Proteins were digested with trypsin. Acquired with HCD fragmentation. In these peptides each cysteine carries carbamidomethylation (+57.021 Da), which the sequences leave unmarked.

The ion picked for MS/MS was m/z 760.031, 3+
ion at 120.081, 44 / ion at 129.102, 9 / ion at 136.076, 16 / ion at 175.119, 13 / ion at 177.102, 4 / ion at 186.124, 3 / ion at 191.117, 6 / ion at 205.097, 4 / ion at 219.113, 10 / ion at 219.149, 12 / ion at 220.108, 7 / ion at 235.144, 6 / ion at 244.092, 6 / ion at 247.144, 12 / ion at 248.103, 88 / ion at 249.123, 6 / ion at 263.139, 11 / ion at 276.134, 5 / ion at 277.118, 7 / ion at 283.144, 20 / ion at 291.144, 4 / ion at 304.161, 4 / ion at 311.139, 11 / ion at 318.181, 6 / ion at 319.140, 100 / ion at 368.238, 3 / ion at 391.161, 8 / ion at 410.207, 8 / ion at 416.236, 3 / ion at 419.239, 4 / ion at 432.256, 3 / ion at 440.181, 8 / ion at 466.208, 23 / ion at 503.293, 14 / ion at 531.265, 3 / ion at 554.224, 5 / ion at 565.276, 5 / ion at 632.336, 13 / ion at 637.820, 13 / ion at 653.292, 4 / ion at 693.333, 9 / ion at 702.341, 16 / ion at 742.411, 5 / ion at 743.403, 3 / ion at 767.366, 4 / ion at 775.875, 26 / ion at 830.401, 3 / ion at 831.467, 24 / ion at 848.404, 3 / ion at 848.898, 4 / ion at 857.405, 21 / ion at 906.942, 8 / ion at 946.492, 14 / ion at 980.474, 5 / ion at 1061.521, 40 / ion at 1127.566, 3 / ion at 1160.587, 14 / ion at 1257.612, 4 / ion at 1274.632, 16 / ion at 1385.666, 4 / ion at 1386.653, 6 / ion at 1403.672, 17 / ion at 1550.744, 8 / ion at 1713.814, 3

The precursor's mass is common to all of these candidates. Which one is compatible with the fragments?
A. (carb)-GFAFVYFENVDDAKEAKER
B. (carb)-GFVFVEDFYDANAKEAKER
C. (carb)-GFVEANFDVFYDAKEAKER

A

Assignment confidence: near certain, 99%
Fragment annotation: 120.08 -> immonium F; 136.08 -> immonium Y; 175.12 -> y1; 191.12 -> FA-28 internal; 219.11 -> FA internal; 219.15 -> FV-28 internal; 220.11 -> a2; 235.14 -> VY-28 internal; 244.09 -> EN internal; 247.14 -> FV internal; 248.10 -> b2; 249.12 -> FE-28 internal; 263.14 -> VY internal; 277.12 -> FE internal; 283.14 -> YF-28 internal; 291.14 -> a3; 304.16 -> y2; 311.14 -> YF internal; 318.18 -> AFV internal; 319.14 -> b3; 391.16 -> FEN internal; 410.21 -> FVY internal; 416.24 -> y7(2+); 432.26 -> y3; 440.18 -> YFE internal; 466.21 -> b4; 503.29 -> y4; 531.27 -> y9(2+); 554.22 -> YFEN internal; 565.28 -> b5; 632.34 -> y5; 637.82 -> y11(2+); 693.33 -> y12-18(2+); 702.34 -> y12(2+); 743.40 -> y6-17; 767.37 -> y13-17(2+); 775.88 -> y13(2+); 831.47 -> y7; 848.40 -> y14-18(2+); 848.90 -> y14-17(2+); 857.41 -> y14(2+); 906.94 -> y15(2+); 946.49 -> y8; 980.47 -> y16(2+); 1061.52 -> y9; 1160.59 -> y10; 1257.61 -> y11-17; 1274.63 -> y11; 1385.67 -> y12-18; 1386.65 -> y12-17; 1403.67 -> y12; 1550.74 -> y13; 1713.81 -> y14